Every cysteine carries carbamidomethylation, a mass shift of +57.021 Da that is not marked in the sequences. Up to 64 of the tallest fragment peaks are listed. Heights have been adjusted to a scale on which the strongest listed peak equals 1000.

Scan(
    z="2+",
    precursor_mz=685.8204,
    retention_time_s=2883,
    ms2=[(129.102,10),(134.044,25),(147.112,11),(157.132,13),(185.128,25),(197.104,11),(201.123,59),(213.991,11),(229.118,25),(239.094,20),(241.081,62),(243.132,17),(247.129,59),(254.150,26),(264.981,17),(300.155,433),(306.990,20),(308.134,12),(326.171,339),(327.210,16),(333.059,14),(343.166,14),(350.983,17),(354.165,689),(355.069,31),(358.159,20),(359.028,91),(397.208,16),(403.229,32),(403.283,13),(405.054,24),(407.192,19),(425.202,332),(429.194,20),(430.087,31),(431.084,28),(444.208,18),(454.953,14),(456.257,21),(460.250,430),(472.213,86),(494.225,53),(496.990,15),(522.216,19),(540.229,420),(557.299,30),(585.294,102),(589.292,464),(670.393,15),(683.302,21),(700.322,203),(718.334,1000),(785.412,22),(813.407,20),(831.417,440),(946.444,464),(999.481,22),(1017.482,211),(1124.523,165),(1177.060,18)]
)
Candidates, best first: {"[-17.0265]-QEIADIEEGRID": "99%"}
PTMs: cyclisation to pyroglutamate on the N-terminus
Precursor error: -7.2 ppm
Share of listed intensity explained: 89%
From protein: Glycine dehydrogenase (decarboxylating), mitochondrial (GLDC, P23378)
Protein positions: 928-939
Residues whose order the peaks leave open: Q1-E2
Interpreted peaks: 134.044 -> y1 | 247.129 -> y2 | 403.229 -> y3 | 460.250 -> y4 | 589.292 -> y5 | 718.334 -> y6 | 831.417 -> y7 | 946.444 -> y8 | 1017.482 -> y9 | 241.081 -> b2 | 354.165 -> b3 | 425.202 -> b4 | 540.229 -> b5 | 1124.523 -> b10 | 229.118 -> y2-H2O | 700.322 -> y6-H2O | 813.407 -> y7-H2O | 407.192 -> b4-H2O | 522.216 -> b5-H2O | 326.171 -> a3 | 397.208 -> a4 | 157.132 -> int IA-CO | 185.128 -> int IA | 243.132 -> int EI | 300.155 -> int IAD | 327.210 -> int GRI | 358.159 -> int DIE | 429.194 -> int EIAD | 456.257 -> int EGRI | 472.213 -> int EEGR

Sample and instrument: The sample was sourced from Homo sapiens. Peptide fragmentation: HCD.